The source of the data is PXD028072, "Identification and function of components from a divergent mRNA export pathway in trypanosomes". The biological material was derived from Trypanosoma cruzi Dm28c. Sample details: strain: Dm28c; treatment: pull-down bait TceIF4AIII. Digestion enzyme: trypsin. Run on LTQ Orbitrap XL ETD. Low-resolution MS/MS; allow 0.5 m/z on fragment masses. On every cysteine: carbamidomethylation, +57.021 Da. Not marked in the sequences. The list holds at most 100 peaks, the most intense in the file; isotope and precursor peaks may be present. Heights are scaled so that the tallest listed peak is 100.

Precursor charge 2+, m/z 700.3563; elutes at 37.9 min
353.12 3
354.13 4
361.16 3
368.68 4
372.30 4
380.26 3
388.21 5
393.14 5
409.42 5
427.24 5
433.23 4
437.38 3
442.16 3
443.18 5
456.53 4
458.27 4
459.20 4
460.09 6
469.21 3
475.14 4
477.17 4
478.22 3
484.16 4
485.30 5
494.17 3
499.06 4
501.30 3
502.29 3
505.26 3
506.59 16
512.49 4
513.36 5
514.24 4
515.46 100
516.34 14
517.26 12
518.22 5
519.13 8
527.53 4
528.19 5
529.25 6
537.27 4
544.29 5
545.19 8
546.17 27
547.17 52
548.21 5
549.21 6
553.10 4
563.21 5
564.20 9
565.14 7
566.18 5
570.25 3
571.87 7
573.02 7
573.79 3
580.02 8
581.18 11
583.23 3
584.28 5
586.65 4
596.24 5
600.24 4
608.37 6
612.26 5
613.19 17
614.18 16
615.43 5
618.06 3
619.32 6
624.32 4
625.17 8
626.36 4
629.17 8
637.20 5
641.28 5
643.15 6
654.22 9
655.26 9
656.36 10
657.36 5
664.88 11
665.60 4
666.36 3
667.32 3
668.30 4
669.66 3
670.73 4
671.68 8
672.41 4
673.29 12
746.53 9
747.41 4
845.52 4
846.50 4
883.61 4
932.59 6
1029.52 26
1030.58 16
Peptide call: (fo)-NLDPSVNDEKLK, 80%
Measured neutral mass: 1398.698 Da
Peak labels: 353.12 = b_3-18, 354.13 = b_3-17, 388.21 = y_3, 515.46 = y_9(2+), 537.27 = b_5-18, 637.20 = b_6-17, 654.22 = b_6, 746.53 = y_6, 747.41 = y_6 M+1, 845.52 = y_7, 1029.52 = y_9, 1030.58 = y_9 M+1